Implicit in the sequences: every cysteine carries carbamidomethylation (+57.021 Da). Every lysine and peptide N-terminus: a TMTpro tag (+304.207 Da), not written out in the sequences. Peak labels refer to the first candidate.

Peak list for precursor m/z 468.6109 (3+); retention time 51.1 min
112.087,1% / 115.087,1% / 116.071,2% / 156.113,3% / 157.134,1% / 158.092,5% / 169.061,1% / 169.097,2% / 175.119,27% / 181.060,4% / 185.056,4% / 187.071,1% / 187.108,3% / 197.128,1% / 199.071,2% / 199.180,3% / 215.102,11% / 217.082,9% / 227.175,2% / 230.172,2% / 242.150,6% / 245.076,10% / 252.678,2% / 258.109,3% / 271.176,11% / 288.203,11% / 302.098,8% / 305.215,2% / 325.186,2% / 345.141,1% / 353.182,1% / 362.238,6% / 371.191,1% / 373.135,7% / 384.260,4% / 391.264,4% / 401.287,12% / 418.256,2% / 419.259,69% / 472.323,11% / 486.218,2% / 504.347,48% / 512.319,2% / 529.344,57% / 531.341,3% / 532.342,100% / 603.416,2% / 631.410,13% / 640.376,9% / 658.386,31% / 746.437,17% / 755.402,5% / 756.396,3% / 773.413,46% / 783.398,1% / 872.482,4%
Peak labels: {"175.12": "y1 +R", "288.20": "y2 +L", "401.29": "y3 +L", "472.32": "y4 +A", "529.34": "y5 +G", "658.39": "y6 +E", "773.41": "y7 +D", "872.48": "y8 +V", "362.24": "b1 +G", "419.26": "b2 +G", "532.34": "b3 +I", "631.41": "b4 +V", "746.44": "b5 +D", "158.09": "y1-NH3", "271.18": "y2-NH3", "384.26": "y3-NH3", "512.32": "y5-NH3", "640.38": "y6-H2O", "755.40": "y7-H2O", "391.26": "a2", "504.35": "a3", "603.42": "a4", "169.06": "internal-EG-H2O", "187.07": "internal-EG", "187.11": "internal-VD-CO", "199.18": "internal-LL-CO", "215.10": "internal-VD", "217.08": "internal-DE-CO", "227.18": "internal-LL", "242.15": "internal-GAL", "245.08": "internal-DE", "258.11": "internal-EGA", "302.10": "internal-DEG", "371.19": "internal-EGAL", "373.14": "internal-DEGA", "112.09": "R-NH3 immonium", "305.22": "tag ion"}
Proposed sequence: GGIVDEGALLR (secure)
Chemical formula: C55[13C]7H107N15[15N]2O19
Precursor mass error: +0.3 ppm
Backbone bonds with an ion: 10 of 10
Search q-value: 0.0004
Precursor neutral mass: 1402.811 Da
Order not shown by the fragments: none

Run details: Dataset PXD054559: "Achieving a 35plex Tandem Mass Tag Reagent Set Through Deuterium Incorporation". The sample under study is from Homo sapiens. Sample details: material: cells. Proteolysis was carried out with trypsin. Tandem mass spectra were obtained by HCD.